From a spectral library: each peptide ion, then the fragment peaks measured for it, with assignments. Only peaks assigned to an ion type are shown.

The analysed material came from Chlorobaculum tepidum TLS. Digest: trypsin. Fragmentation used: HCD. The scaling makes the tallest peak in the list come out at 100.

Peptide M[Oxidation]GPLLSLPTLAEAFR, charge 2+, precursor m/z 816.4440
183.149	16	int. PL-CO
199.107	2	int. PT
201.123	4	int. LS
205.063	6	b2
211.144	7	int. PL
238.118	6	b3-CH4SO
268.165	4	int. GPL
272.124	2	int. AEA
294.181	2	int. LPT-H2O
302.116	15	b3
312.191	2	int. LPT
322.186	2	y2
324.228	3	int. PLL
351.204	2	b4-CH4SO
381.249	3	int. GPLL
387.206	24	a4
393.224	8	y3
411.259	3	int. PLLS
415.200	9	b4
464.286	10	b5-CH4SO
500.289	7	y9-H2O^2
512.268	2	int. PTLAE
522.266	2	y4
528.284	6	b5
551.318	2	b6-CH4SO
593.306	4	y5
597.303	4	b6-H2O
615.316	3	b6
664.402	3	b7-CH4SO
706.388	3	y6
807.434	3	y7
886.479	2	y8-H2O
887.463	4	y8-NH3
904.488	91	y8
1017.571	25	y9
1086.594	3	y10-H2O
1104.604	100	y10
1199.677	2	y11-H2O
1217.689	34	y11
1330.771	4	y12
1427.827	5	y13
1484.855	3	y14
Conf.: 99%

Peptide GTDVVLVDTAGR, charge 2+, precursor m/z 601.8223
185.164	4	int. VL-CO
187.108	15	int. DV-CO
199.144	3	int. VV
213.159	3	int. VL
215.102	6	int. DV
215.114	3	y2-NH3
256.093	37	b3-H2O
274.103	37	b3
286.150	3	y3-NH3
314.172	4	int. DVV
316.150	3	int. TDV
345.177	18	a4
355.161	5	b4-H2O
373.172	29	b4
404.226	34	y4
444.245	8	a5
454.232	5	b5-H2O
472.239	5	b5
519.252	30	y5
567.315	4	b6-H2O
618.320	51	y6
731.404	100	y7
830.472	81	y8
929.541	10	y9
1044.562	9	y10
Conf.: 99%

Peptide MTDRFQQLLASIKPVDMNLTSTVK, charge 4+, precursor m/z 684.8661
185.128	11	int. LA
197.128	9	int. PV
201.123	10	int. SI
215.139	32	int. LT
228.133	9	int. NL
242.185	14	int. IK
254.150	12	int. LAS-H2O
272.160	11	int. LAS
329.217	8	y3-H2O
347.228	8	y3
443.195	8	int. PVDM
445.696	13	b7-NH3^2
454.208	17	b7^2
501.742	8	b8-H2O^2
510.749	16	b8^2
535.308	24	y5
557.237	7	int. PVDMN
648.394	12	y6
666.864	16	y12^2
667.366	16	y12^2 isotope
762.435	15	y7
766.920	11	b13^2
779.350	19	b6
802.439	23	y15^2
858.980	16	y16^2
893.475	11	y8
907.409	68	b7
992.494	18	a8
1008.495	14	y9
1020.497	24	b8
1204.622	100	b10
1332.713	16	y12
1404.739	8	b12
Conf.: 99%

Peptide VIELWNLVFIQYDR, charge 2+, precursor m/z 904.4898
185.165	100	a2
200.139	8	int. NL-CO
213.159	84	b2
215.139	18	int. IE-CO
228.134	11	int. NL
242.150	5	int. IQ
243.134	27	int. IE
247.143	7	int. VF
273.119	6	y2-NH3
290.145	6	y2
292.129	5	int. QY
301.129	21	int. WN
324.191	6	b3-H2O
327.202	11	int. NLV
342.202	70	b3
356.218	11	int. IEL
360.228	9	int. LVF
389.219	6	int. FIQ
414.214	14	int. LWN
429.213	9	int. ELW
453.210	17	y3
455.286	13	b4
581.266	20	y4
694.350	26	y5
738.382	6	b6-NH3
841.419	55	y6
940.488	73	y7
1053.572	34	y8
1150.594	10	y9-NH3
1167.616	81	y9
1353.694	60	y10
1354.696	63	y10 isotope
1466.782	16	y11
1467.784	19	y11 isotope
1595.821	11	y12
1596.812	19	y12 isotope
Conf.: 99%